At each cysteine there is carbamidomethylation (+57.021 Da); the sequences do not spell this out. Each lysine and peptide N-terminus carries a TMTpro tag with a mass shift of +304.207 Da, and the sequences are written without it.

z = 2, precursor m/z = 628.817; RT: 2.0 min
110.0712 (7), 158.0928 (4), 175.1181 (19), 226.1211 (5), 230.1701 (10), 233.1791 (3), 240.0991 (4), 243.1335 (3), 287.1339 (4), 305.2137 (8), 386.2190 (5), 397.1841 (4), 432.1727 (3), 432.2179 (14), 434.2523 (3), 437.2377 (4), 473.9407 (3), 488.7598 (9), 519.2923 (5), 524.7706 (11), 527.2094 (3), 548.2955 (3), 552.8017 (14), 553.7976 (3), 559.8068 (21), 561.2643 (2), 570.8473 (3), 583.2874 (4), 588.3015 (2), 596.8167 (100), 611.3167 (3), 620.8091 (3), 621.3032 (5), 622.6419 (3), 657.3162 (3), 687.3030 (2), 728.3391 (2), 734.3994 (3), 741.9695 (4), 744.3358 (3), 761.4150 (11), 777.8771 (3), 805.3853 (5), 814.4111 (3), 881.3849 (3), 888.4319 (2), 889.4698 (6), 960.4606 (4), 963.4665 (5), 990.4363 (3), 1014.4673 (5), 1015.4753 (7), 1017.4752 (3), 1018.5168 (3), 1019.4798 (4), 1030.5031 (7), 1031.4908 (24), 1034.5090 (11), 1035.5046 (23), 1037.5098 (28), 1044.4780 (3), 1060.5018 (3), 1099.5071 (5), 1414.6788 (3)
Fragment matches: {"y1 +R": 175.1181, "y3 +QE": 432.2179, "y4 +E": 561.2643, "y6 +ML": 805.3853, "b2 +M(ox)M": 583.2874, "y1-NH3": 158.0928, "y2-NH3": 287.1339, "y5-NH3": 657.3162, "b2-CH4SO": 519.2923, "b4-CH4SO": 761.4150, "b5-CH4SO": 889.4698, "b6-CH4SO": 1018.5168, "prec-CH4SO^2": 596.8167, "intact tag": 305.2137}
Best candidate: M(ox)MLEQER (confidence 85%)
Modified residues: oxidation on M1; Molecular formula: C45[13C]7H90N12[15N]2O17S2; Cleavages seen: 5 of 6; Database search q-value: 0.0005; Protein's organism: Homo sapiens; Precursor neutral mass: 1255.619 Da

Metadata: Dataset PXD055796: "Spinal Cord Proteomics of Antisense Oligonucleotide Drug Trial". The biological material was derived from Homo sapiens. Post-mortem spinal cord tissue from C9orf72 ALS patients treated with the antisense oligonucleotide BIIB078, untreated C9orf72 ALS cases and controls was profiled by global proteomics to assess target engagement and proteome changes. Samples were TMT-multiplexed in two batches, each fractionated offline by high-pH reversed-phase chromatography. Sample conditions: run type: fraction series; material: spinal cord tissue; extract: high-pH reversed-phase peptide fraction; fraction: 49. The digestion used trypsin. Instrument and fragmentation method: Orbitrap Astral, HCD.